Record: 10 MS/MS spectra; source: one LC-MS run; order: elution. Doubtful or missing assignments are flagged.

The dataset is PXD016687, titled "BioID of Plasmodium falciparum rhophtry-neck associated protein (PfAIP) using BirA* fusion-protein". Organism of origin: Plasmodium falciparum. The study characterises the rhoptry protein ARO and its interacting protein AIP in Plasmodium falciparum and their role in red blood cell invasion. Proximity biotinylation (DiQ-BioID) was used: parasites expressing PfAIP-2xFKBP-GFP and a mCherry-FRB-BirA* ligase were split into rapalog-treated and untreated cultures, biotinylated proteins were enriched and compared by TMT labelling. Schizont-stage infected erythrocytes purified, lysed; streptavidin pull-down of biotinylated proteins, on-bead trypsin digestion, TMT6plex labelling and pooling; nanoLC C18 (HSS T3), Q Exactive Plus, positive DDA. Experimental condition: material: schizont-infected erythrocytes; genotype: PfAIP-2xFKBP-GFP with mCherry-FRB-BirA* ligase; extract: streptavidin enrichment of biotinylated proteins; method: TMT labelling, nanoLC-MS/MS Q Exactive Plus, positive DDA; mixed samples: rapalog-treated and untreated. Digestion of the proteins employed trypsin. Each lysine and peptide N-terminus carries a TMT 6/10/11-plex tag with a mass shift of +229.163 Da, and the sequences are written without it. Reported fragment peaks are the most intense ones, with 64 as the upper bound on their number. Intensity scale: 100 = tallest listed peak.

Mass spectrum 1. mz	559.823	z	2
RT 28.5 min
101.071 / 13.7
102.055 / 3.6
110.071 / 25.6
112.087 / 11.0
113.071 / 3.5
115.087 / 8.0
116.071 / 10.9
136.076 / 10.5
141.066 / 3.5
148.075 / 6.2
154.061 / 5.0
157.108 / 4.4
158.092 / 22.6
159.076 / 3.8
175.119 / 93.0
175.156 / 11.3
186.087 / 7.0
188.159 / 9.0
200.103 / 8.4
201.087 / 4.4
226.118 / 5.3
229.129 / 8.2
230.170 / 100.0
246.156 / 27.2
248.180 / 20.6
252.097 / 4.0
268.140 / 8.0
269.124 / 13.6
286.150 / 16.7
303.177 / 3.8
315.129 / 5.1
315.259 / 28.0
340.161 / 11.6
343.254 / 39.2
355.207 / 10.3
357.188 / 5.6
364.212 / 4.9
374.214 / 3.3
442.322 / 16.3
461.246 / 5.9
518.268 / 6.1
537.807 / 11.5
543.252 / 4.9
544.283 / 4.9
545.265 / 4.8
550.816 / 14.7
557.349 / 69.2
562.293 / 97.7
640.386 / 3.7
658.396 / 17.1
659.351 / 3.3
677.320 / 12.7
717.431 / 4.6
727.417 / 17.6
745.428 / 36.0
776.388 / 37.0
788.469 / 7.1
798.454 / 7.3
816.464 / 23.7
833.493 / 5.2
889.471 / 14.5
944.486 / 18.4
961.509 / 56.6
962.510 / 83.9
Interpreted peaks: 230.17: whole tag, 562.29: y5, 175.12: y1, 557.35: b3, 343.25: b1, 776.39: y7, 745.43: b5, 315.26: a1, 816.46: b6, 158.09: y1-NH3, 727.42: b5-H2O, 658.40: b4, 286.15: y2-NH3, 442.32: b2, 550.82: parent-H2O 2+, 101.07: imm. Q, 677.32: y6, 112.09: imm. R-NH3, 200.10: internal AQ, 798.45: b6-H2O, 788.47: a6, 461.25: y4, 357.19: y3-NH3, 544.28: y5-H2O, 545.27: y5-NH3, 717.43: a5, 157.11: y1-H2O, 159.08: internal SA, 303.18: y2, 640.39: b4-H2O, 141.07: internal SA-H2O, 374.21: y3
Possible peptides:
* IVDTSAQR [secure]

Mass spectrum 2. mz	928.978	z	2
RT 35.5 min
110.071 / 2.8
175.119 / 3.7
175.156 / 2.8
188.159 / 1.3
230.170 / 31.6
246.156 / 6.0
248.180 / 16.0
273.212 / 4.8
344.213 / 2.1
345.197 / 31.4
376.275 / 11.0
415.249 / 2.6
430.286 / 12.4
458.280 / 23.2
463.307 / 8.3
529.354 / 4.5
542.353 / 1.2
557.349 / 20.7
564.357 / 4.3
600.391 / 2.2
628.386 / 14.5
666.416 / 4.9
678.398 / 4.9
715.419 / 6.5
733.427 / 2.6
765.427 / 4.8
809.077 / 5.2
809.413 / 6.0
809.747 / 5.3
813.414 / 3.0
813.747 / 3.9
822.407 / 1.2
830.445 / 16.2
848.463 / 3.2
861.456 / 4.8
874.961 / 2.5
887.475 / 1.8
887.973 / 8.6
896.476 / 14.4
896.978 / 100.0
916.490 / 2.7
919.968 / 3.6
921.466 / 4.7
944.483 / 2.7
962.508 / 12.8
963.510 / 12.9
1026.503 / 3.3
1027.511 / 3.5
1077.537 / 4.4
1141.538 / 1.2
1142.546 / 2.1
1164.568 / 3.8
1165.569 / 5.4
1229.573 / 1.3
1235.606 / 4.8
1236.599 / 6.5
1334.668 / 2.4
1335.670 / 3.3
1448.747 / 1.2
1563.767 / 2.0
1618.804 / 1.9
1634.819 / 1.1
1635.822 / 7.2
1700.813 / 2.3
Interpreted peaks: 896.98: parent-CH4SO 2+ iso1, 230.17: whole tag, 345.20: b1, 458.28: b2, 557.35: b3, 830.45: b6, 628.39: b4, 896.48: parent-CH4SO 2+, 963.51: y7-CH4SO iso1, 962.51: y7-CH4SO, 430.29: a2, 376.28: y1, 463.31: y2, 1236.60: y10-CH4SO iso1, 715.42: b5, 1165.57: y9-CH4SO iso1, 678.40: y4, 765.43: y5, 1235.61: y10-CH4SO, 529.35: a3, 1077.54: y8-CH4SO, 564.36: y3, 1164.57: y9-CH4SO, 919.97: parent-NH3 2+, 1027.51: y7 iso1, 1026.50: y7, 1335.67: y11-CH4SO iso1, 848.46: y6-CH4SO, 813.41: b6-NH3, 916.49: a7, 944.48: b7, 1334.67: y11-CH4SO, 600.39: a4, 1142.55: y8 iso1, 1141.54: y8
Possible peptides:
* DIVASN(+0.98)NM(+15.99)SNTSK via the M+1 peak [probable]

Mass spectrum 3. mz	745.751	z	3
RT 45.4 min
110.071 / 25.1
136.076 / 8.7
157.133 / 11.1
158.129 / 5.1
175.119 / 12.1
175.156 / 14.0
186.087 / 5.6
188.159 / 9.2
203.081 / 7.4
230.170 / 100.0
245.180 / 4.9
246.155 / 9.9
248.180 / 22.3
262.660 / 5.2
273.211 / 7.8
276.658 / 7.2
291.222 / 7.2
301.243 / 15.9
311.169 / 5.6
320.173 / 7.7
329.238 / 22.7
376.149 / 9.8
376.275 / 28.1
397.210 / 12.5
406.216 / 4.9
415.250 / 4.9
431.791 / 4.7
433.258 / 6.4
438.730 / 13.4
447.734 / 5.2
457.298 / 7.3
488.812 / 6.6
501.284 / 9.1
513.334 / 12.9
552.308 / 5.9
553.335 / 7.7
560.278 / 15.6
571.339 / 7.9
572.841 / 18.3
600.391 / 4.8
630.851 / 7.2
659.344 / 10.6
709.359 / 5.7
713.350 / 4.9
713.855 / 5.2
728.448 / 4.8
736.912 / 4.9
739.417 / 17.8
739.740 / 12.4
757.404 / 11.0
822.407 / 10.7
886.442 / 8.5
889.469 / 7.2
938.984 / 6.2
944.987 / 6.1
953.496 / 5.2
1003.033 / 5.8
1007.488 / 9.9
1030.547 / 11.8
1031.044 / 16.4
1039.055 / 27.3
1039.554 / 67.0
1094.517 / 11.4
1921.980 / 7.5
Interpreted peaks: 230.17: whole tag, 376.28: y1, 329.24: b1, 301.24: a1, 757.40: b5, 886.44: b6, 571.34: b3, 553.34: y5 2+, 457.30: b2, 488.81: y4 2+, 431.79: y3 2+
Possible peptides:
* VQNADEIEENKEK via the M+2 peak [secure]

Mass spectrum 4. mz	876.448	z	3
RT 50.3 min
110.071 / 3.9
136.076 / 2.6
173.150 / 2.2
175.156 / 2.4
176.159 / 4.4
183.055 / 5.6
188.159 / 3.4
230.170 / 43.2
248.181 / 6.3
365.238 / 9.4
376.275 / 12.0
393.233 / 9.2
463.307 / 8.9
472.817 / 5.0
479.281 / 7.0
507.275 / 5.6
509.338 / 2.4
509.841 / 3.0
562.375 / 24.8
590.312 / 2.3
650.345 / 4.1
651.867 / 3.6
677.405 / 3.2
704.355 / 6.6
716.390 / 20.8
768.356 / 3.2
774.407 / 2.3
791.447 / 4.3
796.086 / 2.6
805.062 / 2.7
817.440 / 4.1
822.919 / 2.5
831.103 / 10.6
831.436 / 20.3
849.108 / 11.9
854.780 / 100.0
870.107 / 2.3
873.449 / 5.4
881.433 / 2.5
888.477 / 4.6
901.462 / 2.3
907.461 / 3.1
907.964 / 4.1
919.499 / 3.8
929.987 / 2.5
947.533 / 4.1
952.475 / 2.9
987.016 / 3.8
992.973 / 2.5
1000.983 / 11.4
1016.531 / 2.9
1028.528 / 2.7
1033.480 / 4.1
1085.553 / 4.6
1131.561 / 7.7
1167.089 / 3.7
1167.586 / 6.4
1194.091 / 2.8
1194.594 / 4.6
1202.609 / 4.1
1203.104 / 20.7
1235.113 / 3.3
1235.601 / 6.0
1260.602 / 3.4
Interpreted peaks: 854.78: parent-CH4SO 3+, 230.17: whole tag, 562.38: y3, 716.39: y10 2+, 376.28: y1, 365.24: a1, 393.23: b1, 463.31: y2, 1131.56: b8-CH4SO, 479.28: a2, 704.36: b4-CH4SO, 507.28: b2, 873.45: y13 2+, 888.48: b6-CH4SO, 791.45: y5, 817.44: b5-CH4SO, 987.02: y15 2+, 919.50: y6, 651.87: y9 2+, 1260.60: b9-CH4SO, 677.41: y4, 768.36: b4, 1016.53: b7-CH4SO, 952.48: b6, 136.08: imm. Y, 881.43: b5, 929.99: y14 2+, 870.11: parent-H2O 3+, 590.31: b3-CH4SO
Possible peptides:
* YNM(+15.99)NIAQDEINRQNDVSK via the M+1 peak [secure]

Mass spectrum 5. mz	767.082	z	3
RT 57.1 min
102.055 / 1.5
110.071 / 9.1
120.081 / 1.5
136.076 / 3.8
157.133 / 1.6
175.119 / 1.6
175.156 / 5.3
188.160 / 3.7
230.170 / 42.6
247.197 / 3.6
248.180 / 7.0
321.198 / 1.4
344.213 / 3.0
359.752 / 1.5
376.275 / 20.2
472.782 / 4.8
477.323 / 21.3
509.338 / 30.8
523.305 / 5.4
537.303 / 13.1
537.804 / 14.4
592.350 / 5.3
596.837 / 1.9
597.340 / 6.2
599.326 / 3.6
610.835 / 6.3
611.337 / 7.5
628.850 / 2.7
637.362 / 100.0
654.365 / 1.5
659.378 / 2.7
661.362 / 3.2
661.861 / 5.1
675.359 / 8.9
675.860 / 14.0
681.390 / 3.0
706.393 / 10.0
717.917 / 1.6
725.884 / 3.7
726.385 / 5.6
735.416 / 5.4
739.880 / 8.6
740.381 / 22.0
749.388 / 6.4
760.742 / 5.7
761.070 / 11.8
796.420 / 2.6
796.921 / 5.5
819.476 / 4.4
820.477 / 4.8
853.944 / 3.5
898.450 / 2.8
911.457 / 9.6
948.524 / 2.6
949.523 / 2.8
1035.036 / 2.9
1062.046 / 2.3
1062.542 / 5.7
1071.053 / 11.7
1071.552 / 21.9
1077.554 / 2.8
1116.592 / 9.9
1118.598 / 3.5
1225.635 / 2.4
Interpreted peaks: 230.17: whole tag, 740.38: b8 2+ iso1, 477.32: y2, 376.28: y1, 537.80: b5 2+ iso1, 675.86: b7 2+ iso1, 537.30: b5 2+, 761.07: parent-NH3 3+ iso1, 706.39: y4, 675.36: b7 2+, 739.88: b8 2+, 611.34: b6 2+ iso1, 610.84: b6 2+, 760.74: parent-NH3 3+, 796.92: b9 2+ iso1, 592.35: y3, 472.78: b4 2+, 820.48: y5 iso1, 819.48: y5, 344.21: b1, 949.52: y6 iso1, 1077.55: y7, 948.52: y6, 796.42: b9 2+, 102.06: imm. E, 120.08: imm. F
Possible peptides:
* NKNEEFEELNDTK via the M+2 peak [secure]

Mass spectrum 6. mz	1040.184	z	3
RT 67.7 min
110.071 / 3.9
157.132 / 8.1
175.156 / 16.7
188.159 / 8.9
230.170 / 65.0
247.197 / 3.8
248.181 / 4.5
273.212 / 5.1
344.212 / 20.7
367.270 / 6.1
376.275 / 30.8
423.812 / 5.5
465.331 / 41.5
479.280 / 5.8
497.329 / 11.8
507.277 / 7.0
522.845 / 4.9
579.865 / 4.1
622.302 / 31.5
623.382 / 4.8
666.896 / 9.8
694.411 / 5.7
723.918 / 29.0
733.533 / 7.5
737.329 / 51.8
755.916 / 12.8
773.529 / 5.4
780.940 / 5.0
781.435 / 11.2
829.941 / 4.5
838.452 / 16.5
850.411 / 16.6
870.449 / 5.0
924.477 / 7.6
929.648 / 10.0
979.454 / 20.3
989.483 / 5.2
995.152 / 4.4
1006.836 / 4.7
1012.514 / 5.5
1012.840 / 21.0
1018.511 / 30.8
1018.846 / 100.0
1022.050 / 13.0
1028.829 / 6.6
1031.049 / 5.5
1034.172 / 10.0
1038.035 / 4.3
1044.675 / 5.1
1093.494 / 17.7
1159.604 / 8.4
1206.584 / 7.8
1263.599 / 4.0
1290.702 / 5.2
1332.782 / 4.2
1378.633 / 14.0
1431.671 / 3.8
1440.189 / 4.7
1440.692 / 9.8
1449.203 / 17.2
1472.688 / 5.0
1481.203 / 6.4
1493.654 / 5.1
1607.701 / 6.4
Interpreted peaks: 1018.85: parent-CH4SO 3+ iso1, 230.17: whole tag, 737.33: b4, 465.33: y4-CH4SO 2+, 622.30: b3, 1018.51: parent-CH4SO 3+, 376.28: y1, 723.92: y9-CH4SO 2+, 344.21: b1, 979.45: b6, 1093.49: b7, 850.41: b5, 838.45: y11-CH4SO 2+, 1378.63: b10, 755.92: y9 2+, 497.33: y4 2+, 929.65: y4-CH4SO, 1034.17: parent-NH3 3+, 1206.58: b8, 733.53: y2, 507.28: b2, 1607.70: b12, 367.27: y2 2+, 479.28: a2, 423.81: y3 2+, 1044.68: y5-CH4SO, 1493.65: b11, 870.45: y11 2+, 1332.78: y8-CH4SO, 1263.60: b9
Possible peptides:
* NYDDIENLGDN(+0.98)NNSSNDM(+15.99)LKK via the M+1 peak [uncertain]
* NYDDIENLGDNN(+0.98)NSSNDM(+15.99)LKK via the M+1 peak [uncertain]

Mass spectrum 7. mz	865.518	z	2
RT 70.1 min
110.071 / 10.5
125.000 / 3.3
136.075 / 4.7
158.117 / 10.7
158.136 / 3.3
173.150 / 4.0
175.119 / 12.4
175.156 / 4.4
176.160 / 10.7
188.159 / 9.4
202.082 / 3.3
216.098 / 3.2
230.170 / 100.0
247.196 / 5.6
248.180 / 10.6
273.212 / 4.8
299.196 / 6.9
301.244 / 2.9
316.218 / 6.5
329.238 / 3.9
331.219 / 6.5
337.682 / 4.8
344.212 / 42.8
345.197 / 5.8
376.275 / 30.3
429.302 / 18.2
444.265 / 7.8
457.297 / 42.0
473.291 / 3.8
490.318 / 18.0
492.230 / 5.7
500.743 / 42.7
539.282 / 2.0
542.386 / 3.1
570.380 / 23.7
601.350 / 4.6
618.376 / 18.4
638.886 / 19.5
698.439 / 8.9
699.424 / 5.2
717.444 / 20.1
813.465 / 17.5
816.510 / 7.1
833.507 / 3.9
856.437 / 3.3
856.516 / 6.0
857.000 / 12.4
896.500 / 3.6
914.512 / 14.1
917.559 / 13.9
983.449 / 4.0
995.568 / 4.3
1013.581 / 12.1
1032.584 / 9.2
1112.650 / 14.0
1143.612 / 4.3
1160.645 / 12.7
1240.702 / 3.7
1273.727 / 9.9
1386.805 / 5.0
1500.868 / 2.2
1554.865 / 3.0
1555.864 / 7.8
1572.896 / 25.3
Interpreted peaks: 230.17: whole tag, 344.21: b1, 457.30: b2, 376.28: y1, 570.38: b3, 717.44: y4, 618.38: y3, 429.30: a2, 490.32: y2, 813.47: b5, 914.51: b6, 1112.65: b8, 917.56: y6, 1160.65: y8, 857.00: parent-NH3 2+, 1013.58: b7, 1273.73: y9, 1032.58: y7, 698.44: b4, 816.51: y5, 316.22: a1, 1386.81: y10, 601.35: y3-NH3, 995.57: b7-H2O, 1143.61: y8-NH3, 473.29: y2-NH3, 1240.70: b9, 896.50: b6-H2O, 542.39: a3
Possible peptides:
* NIIQN(+0.98)TVVQNK [secure]

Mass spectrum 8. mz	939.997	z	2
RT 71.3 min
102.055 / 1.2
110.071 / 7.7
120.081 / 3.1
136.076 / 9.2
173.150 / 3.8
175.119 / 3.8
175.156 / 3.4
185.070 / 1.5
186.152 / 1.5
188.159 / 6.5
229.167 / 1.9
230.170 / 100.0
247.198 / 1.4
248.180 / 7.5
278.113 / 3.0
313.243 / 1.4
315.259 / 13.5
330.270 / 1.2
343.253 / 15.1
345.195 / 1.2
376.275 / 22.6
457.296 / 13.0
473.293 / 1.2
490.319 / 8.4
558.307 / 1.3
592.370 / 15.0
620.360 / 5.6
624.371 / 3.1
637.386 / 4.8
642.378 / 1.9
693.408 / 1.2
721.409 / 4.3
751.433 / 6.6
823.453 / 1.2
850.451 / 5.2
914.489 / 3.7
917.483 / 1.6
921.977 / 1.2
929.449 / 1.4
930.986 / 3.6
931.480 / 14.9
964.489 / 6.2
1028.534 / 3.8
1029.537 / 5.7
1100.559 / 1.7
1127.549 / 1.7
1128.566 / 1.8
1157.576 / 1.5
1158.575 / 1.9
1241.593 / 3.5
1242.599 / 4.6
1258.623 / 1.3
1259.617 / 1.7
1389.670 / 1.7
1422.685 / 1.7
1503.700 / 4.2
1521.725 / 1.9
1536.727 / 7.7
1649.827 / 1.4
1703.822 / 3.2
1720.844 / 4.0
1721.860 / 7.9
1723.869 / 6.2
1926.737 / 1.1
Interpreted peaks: 230.17: whole tag, 376.28: y1, 343.25: b1, 592.37: a3, 931.48: parent-NH3 2+ iso1, 315.26: a1, 457.30: b2, 136.08: imm. Y, 490.32: y2, 751.43: y4, 964.49: b6, 1029.54: y6 iso1, 620.36: b3, 850.45: b5, 637.39: y3, 1242.60: b8 iso1, 721.41: b4, 1028.53: y6, 914.49: y5, 930.99: parent-NH3 2+, 1241.59: b8, 120.08: imm. F, 1158.58: y7 iso1, 1127.55: b7, 1259.62: y8 iso1, 1157.58: y7, 1258.62: y8, 473.29: y2-NH3, 102.06: imm. E, 693.41: a4
Possible peptides:
* INYTENYNFNK via the M+1 peak [secure]

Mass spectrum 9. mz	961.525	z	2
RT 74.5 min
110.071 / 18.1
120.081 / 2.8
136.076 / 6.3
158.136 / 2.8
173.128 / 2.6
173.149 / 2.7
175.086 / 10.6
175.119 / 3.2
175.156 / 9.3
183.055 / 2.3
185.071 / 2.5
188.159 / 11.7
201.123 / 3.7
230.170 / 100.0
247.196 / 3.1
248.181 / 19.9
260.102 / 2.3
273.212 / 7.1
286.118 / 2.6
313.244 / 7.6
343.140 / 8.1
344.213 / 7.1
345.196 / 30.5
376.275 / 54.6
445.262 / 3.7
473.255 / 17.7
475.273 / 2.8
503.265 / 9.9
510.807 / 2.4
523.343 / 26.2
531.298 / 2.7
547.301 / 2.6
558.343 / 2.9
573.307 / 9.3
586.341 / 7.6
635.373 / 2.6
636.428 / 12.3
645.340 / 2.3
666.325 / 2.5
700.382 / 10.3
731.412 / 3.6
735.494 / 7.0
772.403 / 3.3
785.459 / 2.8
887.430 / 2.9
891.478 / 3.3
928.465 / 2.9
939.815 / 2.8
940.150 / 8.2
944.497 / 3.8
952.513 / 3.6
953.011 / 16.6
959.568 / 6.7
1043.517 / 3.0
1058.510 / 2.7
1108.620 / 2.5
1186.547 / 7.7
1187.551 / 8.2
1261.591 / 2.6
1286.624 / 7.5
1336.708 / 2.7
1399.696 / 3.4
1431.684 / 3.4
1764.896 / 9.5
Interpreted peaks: 230.17: whole tag, 376.28: y1, 345.20: b1, 523.34: y2, 473.26: b2, 953.01: parent-NH3 2+, 636.43: y3, 700.38: b4, 1187.55: b8, 586.34: b3, 1286.62: b9, 735.49: y4, 445.26: a2, 952.51: parent-H2O 2+, 1399.70: b10, 558.34: a3, 120.08: imm. F, 1336.71: y9, 1058.51: b7, 1108.62: y7
Possible peptides:
* N(+0.98)QINNN(+0.98)EEVIFK [uncertain]
* NQ(+0.98)INNN(+0.98)EEVIFK [outside chance]
* N(+0.98)QINN(+0.98)NEEVIFK [outside chance]
* NQ(+0.98)INN(+0.98)NEEVIFK [outside chance]
The fragments leave the site open.

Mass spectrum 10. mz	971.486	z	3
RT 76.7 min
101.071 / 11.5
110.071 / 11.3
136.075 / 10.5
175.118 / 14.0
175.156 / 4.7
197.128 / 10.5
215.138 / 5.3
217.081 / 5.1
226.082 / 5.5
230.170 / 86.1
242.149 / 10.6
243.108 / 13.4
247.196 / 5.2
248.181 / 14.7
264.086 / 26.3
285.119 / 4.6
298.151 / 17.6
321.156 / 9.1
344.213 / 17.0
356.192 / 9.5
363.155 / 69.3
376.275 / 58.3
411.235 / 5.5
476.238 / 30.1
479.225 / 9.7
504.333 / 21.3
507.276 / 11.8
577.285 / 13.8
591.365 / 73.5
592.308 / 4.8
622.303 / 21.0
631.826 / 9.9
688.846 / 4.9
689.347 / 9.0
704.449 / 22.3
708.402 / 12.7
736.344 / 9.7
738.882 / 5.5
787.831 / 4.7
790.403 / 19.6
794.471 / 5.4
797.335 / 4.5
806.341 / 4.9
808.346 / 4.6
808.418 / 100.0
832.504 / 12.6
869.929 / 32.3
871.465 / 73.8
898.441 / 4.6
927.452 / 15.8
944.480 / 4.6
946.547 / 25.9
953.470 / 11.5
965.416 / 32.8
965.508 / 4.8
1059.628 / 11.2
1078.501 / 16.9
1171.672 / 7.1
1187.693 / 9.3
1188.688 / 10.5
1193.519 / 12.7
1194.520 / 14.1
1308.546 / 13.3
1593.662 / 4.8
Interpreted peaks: 230.17: whole tag, 591.37: y3, 376.28: y1, 965.42: b6, 946.55: y6, 704.45: y4, 504.33: y2, 622.30: b3, 344.21: b1, 1078.50: b7, 1194.52: b8 iso1, 1308.55: b9, 1193.52: b8, 832.50: y5, 507.28: b2, 101.07: imm. Q, 1059.63: y7, 136.08: imm. Y, 1188.69: y8 iso1, 736.34: b4, 356.19: internal QLN, 1187.69: y8, 965.51: y15-NH3 2+, 1593.66: b12-H2O
Possible peptides:
* NYDNNDLDDTN(+0.98)SIQLNQISQK via the M+1 peak [favoured]
* NYDNNDLDDTNSIQLNQISQK via the M+2 peak [outside chance]
Deamidation and a 13C precursor both add about 1 Da.